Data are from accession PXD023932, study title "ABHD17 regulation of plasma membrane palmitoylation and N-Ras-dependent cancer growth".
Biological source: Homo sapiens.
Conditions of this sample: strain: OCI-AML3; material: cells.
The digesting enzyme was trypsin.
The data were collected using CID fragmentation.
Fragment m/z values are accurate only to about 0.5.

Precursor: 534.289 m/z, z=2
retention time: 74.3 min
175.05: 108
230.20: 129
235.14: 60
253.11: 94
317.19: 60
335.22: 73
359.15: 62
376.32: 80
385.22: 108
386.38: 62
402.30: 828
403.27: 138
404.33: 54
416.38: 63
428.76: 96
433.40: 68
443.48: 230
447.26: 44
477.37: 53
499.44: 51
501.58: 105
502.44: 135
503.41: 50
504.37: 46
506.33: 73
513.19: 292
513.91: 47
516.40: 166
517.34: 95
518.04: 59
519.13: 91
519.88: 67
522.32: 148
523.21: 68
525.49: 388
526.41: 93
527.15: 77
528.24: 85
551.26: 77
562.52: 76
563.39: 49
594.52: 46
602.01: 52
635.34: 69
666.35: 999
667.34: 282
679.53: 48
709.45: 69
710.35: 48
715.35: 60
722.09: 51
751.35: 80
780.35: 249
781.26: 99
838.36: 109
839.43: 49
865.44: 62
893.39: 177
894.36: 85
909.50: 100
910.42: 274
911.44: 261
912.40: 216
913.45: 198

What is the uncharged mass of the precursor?
The neutral mass is 1066.563 Da, from (m/z − 1.00728) × 2.

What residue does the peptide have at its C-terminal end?
The residue is arginine (R).

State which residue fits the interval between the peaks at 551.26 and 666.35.
Here the gap is 115.09, a match for aspartate (D) with its residue mass of 115.03.

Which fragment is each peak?
m/z 175.05: y1 +R
m/z 402.30: y3 +NI
m/z 751.35: y6 +SFD
m/z 317.19: b1 +[+229.1629]-S
m/z 551.26: b3 +SF
m/z 666.35: b4 +D
m/z 780.35: b5 +N
m/z 893.39: b6 +I
m/z 385.22: y3-17
m/z 865.44: a6
m/z 376.32: a2 or y6^2+
m/z 525.49: p-18^2+
m/z 403.27: y3 iso1
m/z 667.34: b4 iso1
m/z 781.26: b5 iso1
m/z 894.36: b6 iso1

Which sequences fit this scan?
[+229.1629]-SSFDNIR
How sure: 0.99

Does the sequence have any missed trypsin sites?
No missed cleavages.